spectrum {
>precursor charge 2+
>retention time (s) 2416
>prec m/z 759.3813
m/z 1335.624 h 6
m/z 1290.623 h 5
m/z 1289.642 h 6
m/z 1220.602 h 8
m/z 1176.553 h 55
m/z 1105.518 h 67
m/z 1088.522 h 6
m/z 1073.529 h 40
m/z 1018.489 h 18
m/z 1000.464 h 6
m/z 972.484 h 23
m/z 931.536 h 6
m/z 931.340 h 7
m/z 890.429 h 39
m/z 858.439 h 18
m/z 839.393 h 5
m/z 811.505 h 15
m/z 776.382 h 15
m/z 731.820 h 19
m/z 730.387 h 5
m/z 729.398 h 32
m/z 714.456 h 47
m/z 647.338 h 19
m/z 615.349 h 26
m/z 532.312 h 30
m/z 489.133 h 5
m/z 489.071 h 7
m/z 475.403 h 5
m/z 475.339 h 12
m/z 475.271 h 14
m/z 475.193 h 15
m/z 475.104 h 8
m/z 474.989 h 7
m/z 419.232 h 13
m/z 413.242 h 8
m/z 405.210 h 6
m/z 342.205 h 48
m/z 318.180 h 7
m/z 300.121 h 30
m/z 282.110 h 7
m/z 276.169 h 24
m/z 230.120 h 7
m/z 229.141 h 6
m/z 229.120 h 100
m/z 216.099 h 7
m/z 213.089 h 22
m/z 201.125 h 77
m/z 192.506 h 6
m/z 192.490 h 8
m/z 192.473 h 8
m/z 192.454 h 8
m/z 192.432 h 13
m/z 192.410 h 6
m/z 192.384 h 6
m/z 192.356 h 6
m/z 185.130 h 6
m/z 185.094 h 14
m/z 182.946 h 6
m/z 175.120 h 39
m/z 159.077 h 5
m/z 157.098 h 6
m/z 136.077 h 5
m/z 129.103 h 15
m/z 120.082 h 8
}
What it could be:
1. DLLASQNEDLTE(+14.02)R: 90%
Elemental formula: C62H104N18O26
Monoisotopic mass: 1516.7369 Da
Precursor mass error: +7.3 ppm
Bonds covered: 11 of 12
From protein: Protein SLX4IP (SLX4IP, Q5VYV7)
Location: 126-138
Precursor neutral mass: 1516.748 Da
Order not fixed by the main ion series: D1-L2
Marked peaks:
* 159.077 = int(AS)
* 175.120 = y1
* 185.130 = int(LA)
* 201.125 = a2
* 216.099 = int(SQ)
* 229.120 = b2
* 318.180 = y2
* 342.205 = b3
* 413.242 = b4
* 419.232 = y3
* 532.312 = y4
* 647.338 = y5
* 776.382 = y6
* 890.429 = y7
* 1018.489 = y8
* 1105.518 = y9
* 1176.553 = y10
* 1289.642 = y11

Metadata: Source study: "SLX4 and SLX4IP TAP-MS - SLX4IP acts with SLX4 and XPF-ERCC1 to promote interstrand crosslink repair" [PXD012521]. Derived from Homo sapiens. Sample details: strain: HEK293T; material: cells; genotype: stable expression of C-terminal SFB-tagged SLX4IP; treatment: mitomycin C; dose: 100 ng/ml; time: 24 h; extract: tandem affinity purification (streptavidin and S-protein beads). The digesting enzyme was trypsin. MS2 spectra: HCD, acquired on Q Exactive.